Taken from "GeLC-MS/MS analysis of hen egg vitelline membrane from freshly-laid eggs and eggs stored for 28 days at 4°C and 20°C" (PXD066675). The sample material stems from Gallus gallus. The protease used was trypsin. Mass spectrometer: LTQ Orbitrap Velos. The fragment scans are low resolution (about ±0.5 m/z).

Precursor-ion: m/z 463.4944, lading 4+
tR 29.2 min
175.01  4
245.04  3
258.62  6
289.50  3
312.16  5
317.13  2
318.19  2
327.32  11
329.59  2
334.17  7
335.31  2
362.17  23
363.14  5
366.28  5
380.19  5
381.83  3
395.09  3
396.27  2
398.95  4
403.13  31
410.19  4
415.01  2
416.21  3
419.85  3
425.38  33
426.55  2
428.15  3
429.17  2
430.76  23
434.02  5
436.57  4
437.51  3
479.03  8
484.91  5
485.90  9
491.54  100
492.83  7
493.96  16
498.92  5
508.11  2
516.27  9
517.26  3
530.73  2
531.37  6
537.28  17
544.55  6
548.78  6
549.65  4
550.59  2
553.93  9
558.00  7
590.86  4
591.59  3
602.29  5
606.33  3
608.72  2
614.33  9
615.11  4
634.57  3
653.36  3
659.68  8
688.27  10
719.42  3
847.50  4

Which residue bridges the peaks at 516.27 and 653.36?
The separation is 137.09, consistent with histidine (H) at residue mass 137.06.

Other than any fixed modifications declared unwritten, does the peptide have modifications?
No modification to report.

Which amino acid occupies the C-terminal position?
Arginine (R).

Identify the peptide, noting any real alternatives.
ELHPFLQHPVHGFHR, probability 0.99

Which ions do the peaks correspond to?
[(491.54, "y_12^3"), (425.38, "y_7^2"), (362.17, "b_3-H2O"), (537.28, "y_13^3"), (493.96, "y_8^2"), (327.32, "y_5^2"), (614.33, "y_10^2"), (516.27, "y_4"), (363.14, "b_3-H2O isotope"), (312.16, "y_2"), (380.19, "b_3"), (653.36, "y_5"), (517.26, "y_4 isotope")]

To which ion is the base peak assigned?
m/z 491.54 represents y_12^3, namely the last 12 residues (PFLQHPVHGFHR), charge 3+.

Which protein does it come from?
Clusterin (CLU, A0A8V0Y0J2), residues 287 to 301 (shared; other genes: 1).